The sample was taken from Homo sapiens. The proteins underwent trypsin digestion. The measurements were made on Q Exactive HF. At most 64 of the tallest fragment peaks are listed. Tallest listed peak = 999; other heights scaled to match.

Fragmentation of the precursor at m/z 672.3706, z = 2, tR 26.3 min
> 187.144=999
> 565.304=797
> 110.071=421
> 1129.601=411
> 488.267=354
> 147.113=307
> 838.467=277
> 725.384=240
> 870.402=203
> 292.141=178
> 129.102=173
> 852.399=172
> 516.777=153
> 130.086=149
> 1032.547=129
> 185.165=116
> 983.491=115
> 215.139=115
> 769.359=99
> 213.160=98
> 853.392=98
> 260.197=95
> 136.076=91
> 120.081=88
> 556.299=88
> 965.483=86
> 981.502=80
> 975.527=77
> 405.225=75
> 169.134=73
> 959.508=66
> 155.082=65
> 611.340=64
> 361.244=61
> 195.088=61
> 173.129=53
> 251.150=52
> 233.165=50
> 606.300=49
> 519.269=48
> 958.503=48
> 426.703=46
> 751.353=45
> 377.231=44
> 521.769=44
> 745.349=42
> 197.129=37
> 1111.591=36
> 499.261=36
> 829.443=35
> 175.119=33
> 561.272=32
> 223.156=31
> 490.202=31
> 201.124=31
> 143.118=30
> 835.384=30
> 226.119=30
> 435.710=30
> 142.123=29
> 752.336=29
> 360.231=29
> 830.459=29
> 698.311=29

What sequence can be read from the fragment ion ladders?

In neutral form, the 2+ precursor at m/z 672.3706 has a mass of 1342.727 Da.

Beginning at water plus a proton (19.018), read the y ions from the C-terminus:
y1 147.113: +128.095 = K
y2 260.197: +113.084 = L/I
y3 361.244: +101.047 = T
y5 611.340: +250.096 = a gap that could be S + Y
y6 725.384: +114.044 = N
y7 838.467: +113.083 = L/I
y8 975.527: +137.060 = H
y9 1032.547: +57.020 = G
y10 1129.601: +97.054 = P
The whole peptide (MH+) lies 214.13 above the last y ion, matching a gap that could be L/I + T

The b ions, taken from the N-terminus, build up from a proton (1.007):
b2 215.139: +214.132 = a gap that could be L/I + T
b? 983.491: +768.352 = unidentified residues
Remainder from the last b ion to MH+ minus water: 342.23 = unidentified residues

Combined: <gap 214.132>PGHLN<gap 250.096>TLK. These steps give only the mass of each gap. Any L could be I.

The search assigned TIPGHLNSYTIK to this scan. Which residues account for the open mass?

The gap of 214.132 is TI, calculated 214.132.
The gap of 250.096 is SY, calculated 250.095.
The whole peptide comes to 1342.725 Da, against 1342.727 measured.

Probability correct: 0.99
Assigned peaks:
110.071  H immonium
129.102  y1-H2O
130.086  y1-NH3
136.076  Y immonium
147.113  y1
155.082  PG internal
187.144  a2
195.088  GH internal
197.129  b2-H2O
215.139  b2
223.156  HL-CO internal
251.150  HL internal
260.197  y2
292.141  PGH internal
361.244  y3
405.225  IPGH internal
488.267  y8(2+)
516.777  y9(2+)
519.269  PGHLN internal
556.299  y10-H2O(2+)
565.304  y10(2+)
606.300  PGHLNS internal
611.340  y5
725.384  y6
838.467  y7
958.503  y8-NH3
965.483  b9-H2O
975.527  y8
983.491  b9
1032.547  y9
1111.591  y10-H2O
1129.601  y10